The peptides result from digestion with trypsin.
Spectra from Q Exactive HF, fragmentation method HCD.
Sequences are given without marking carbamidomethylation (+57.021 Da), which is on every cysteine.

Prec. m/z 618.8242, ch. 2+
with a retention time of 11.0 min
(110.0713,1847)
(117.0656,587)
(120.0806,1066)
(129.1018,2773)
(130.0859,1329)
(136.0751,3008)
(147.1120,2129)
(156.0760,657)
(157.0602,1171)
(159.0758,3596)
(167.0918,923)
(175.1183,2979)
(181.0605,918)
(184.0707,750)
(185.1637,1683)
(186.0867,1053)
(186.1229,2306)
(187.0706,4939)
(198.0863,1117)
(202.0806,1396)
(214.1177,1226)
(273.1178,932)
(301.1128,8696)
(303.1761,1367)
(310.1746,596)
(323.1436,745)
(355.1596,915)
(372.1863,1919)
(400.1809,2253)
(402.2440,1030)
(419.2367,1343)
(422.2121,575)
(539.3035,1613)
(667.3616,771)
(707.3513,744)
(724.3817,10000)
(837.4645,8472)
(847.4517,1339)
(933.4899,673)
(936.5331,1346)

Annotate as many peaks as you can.
imm(H) 110.07, a2 159.08, y1 175.12, int. AN 186.09, int. NV-CO 186.12, b2 187.07, int. NV 214.12, a3 273.12, b3 301.11, y2 303.18, int. GQH 323.14, a4 372.19, b4 400.18, y3 402.24, y7++ 419.24, int. GQHV 422.21, y4 539.30, y5 667.36, y6-NH3 707.35, y6 724.38, y7 837.46, y8 936.53

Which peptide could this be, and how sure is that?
{"DANVIGQHVQR": 0.99}

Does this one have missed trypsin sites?
No.